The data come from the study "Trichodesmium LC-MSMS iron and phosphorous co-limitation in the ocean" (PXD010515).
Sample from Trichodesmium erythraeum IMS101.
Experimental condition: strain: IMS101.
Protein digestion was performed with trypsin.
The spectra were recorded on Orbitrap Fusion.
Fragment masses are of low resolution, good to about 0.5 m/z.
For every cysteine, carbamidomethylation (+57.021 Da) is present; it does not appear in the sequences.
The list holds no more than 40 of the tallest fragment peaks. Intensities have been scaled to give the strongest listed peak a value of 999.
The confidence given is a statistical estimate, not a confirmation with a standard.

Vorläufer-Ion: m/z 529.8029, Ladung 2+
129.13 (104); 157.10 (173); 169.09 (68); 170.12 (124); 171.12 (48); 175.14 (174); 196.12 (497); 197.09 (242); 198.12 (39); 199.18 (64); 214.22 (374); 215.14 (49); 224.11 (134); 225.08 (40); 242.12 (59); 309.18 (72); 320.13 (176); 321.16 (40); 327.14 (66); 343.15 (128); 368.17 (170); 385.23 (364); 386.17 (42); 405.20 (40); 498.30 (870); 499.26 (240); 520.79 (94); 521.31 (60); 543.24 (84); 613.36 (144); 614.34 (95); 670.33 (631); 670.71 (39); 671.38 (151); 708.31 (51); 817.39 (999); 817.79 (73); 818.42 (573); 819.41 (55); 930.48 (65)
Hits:
1) QIFGDLPIR (0.99)
Mods: none; Formula: C49H79N13O13; Monoisotopic mass: 1057.5920 Da; Share of listed intensity explained: 61%; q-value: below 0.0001; Source protein: Phenylalanine--tRNA ligase alpha subunit (pheS, Q10YV2); Location: 240-248; Protein's organism: Trichodesmium erythraeum
Matched peaks:
  157.10 y1-H2O
  175.14 y1
  214.22 a2
  224.11 b2-H2O
  242.12 b2
  368.17 y3-NH3
  385.23 y3
  386.17 y3+i
  498.30 y4
  499.26 y4+i
  520.79 parent-H2O²⁺
  543.24 b5-H2O
  613.36 y5
  670.33 y6
  817.39 y7
  930.48 y8